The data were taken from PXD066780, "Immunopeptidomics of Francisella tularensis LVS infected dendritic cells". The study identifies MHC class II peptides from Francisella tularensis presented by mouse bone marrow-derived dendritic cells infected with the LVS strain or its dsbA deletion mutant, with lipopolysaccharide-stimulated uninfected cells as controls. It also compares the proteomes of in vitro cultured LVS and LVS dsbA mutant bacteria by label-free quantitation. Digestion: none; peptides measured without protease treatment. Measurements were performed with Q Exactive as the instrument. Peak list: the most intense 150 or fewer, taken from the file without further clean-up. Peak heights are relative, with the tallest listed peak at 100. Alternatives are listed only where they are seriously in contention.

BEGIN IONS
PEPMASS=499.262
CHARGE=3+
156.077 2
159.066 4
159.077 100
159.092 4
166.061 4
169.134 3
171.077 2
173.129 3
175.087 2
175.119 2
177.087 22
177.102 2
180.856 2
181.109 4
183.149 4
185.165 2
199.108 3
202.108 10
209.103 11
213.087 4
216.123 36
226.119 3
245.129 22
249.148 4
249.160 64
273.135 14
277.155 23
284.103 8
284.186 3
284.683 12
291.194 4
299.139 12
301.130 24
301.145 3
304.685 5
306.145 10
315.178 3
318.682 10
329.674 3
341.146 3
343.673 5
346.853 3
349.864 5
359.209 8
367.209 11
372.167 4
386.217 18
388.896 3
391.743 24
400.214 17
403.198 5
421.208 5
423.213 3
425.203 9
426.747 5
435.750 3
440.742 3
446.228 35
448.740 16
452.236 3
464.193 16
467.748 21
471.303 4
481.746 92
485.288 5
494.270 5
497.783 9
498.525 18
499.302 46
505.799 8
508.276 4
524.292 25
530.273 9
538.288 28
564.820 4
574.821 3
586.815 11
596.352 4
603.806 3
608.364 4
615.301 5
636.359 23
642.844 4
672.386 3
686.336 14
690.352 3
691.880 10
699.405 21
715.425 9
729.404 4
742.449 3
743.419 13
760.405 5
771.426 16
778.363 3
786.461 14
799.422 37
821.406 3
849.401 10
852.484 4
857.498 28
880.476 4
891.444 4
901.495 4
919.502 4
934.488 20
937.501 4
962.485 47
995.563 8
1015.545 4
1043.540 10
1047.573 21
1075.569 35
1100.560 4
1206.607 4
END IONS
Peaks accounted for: 159.08 is y2-H2O, 481.75 is b8²⁺, 249.16 is a2, 962.49 is b8, 1075.57 is b9, 446.23 is b7²⁺, 538.29 is b9²⁺, 277.16 is b2, 177.09 is y2, 1047.57 is a9, 934.49 is a8, 386.22 is ASRA internal, 464.19 is YYH internal, 743.42 is y7-H2O, 586.82 is b10²⁺, 306.15 is y3-H2O, 403.20 is y4-H2O, 421.21 is y4, 919.50 is y9, 372.17 is YHA internal, 891.44 is b7, 901.50 is y9-H2O, 452.24 is HASR internal, 315.18 is ASR internal
Proposed sequence: IYYHASRAIPFGT, probability 0.99
Modified residues: none; Elemental formula: C71H102N18O18; Theoretical neutral mass: 1494.7619 Da; Bonds covered: 7 of 12; Protein: Transmembrane 9 superfamily member 3 (Tm9sf3, Q9ET30); Position in protein: 380-392; Organism: Mus musculus